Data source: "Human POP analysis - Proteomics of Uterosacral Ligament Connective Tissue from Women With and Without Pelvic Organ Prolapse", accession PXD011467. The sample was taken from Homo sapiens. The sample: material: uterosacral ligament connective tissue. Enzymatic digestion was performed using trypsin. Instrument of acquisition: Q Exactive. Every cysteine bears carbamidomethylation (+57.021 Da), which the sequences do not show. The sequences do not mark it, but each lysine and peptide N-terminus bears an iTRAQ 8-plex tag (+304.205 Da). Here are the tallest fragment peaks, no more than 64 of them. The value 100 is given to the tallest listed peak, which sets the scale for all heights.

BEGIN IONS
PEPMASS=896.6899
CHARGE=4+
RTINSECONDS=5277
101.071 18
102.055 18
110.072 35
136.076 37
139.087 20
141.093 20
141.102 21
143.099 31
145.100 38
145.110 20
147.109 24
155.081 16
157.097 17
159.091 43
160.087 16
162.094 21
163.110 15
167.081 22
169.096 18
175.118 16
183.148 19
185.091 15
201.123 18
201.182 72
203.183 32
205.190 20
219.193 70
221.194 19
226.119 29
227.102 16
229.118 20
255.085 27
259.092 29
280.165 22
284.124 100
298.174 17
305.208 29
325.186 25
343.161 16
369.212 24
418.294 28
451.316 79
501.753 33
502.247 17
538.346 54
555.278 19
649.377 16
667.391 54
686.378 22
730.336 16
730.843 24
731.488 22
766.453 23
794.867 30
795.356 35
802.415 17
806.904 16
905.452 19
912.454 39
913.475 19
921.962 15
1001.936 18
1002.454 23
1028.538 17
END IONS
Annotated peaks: 451.316 y1 +K | 538.346 y2 +S | 667.391 y3 +E | 766.453 y4 +V | 1028.538 y6 +DF | 802.415 b4 | 501.753 b6^2 +AE | 730.336 b10^2 | 794.867 b11^2 +E | 1001.936 b15^2 | 649.377 y3-H2O | 325.186 y3-H2O^2 | 280.165 int LPS-H2O | 284.124 int PAD | 298.174 int LPS | 343.161 int VEN | 369.212 int PSLA | 555.278 int PSLAAD | 102.055 imm E | 110.072 imm H | 730.843 b10^2 iso1
Putative IDs:
1. SHCIAEVENDEMPADLPSLAADFVESK via the M+1 peak 0.75
2. SHCIAEVEN(deam)DEMPADLPSLAADFVESK 0.05
A deamidated peptide is hard to tell from a heavier isotope of the unmodified one.
Taxon: Homo sapiens
Observed mass: 3582.730 Da (M+1 peak)